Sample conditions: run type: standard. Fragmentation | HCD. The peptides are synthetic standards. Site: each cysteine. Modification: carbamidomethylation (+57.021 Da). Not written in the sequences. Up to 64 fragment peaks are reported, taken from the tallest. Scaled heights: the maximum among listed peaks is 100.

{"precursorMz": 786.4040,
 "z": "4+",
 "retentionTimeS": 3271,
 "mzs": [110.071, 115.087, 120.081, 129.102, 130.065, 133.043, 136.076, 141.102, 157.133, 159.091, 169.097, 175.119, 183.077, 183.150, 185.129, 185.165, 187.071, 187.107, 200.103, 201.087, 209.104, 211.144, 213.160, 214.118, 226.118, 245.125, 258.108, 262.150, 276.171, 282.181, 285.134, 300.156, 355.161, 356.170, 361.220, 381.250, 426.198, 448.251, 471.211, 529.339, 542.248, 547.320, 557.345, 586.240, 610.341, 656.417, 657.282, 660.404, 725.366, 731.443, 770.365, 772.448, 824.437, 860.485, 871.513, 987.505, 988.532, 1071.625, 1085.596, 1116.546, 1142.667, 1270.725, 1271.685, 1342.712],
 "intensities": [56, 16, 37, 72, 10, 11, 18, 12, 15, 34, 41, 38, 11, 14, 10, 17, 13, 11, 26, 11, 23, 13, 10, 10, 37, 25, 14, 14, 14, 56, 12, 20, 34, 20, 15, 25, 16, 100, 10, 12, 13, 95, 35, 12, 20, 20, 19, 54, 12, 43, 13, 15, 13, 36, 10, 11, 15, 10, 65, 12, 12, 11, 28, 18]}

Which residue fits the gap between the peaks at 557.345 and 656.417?
A residue mass of 99.068, that of valine (V), matches the observed gap of 99.072.

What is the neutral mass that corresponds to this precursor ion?
Mass (neutral) 3141.587 Da, computed as (m/z − 1.00728) × 4.

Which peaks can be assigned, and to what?
175.119 (y1+) | 262.150 (y2+) | 361.220 (y3+) | 448.251 (y4+) | 547.320 (y5+) | 660.404 (y6+) | 731.443 (y7+) | 860.485 (y8+) | 1085.596 (y10+) | 1271.685 (y11+) | 1342.712 (y12+) | 276.171 (b2+) | 557.345 (b5+) | 656.417 (b6+) | 245.125 (y2-NH3+) | 214.118 (b4-NH3++) | 141.102 (int(PA-CO)) | 157.133 (int(AI-CO)) | 169.097 (int(PA)) | 183.077 (int(EA-H2O)) | 185.129 (int(AI)) | 185.165 (int(IV-CO)) | 187.107 (int(VS)) | 201.087 (int(EA)) | 209.104 (int(HA)) | 213.160 (int(IV)) | 226.118 (int(PQ)) | 258.108 (int(QE)) | 282.181 (int(PAI)) | 285.134 (int(FH)) | 300.156 (int(AID)) | 355.161 (int(PQE)) | 356.170 (int(FHA)) | 381.250 (int(PAIV)) | 426.198 (int(PQEA)) | 471.211 (int(WFH)) | 542.248 (int(WFHA)) | 586.240 (int(DWFH)) | 110.071 (immonium H) | 120.081 (immonium F) | 133.043 (immonium C(cam)) | 159.091 (immonium W)

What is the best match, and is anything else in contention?
KFPAIVNCTAIDWFHAWPQEALVSVSR
Certainty: 99%
Other possibilities: none found

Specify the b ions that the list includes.
b2, b5 and b6.

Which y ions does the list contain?
y1, y2, y3, y4, y5, y6, y7, y8, y10, y11 and y12.

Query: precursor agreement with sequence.
Expected m/z 786.4037; deviation +0.3 ppm.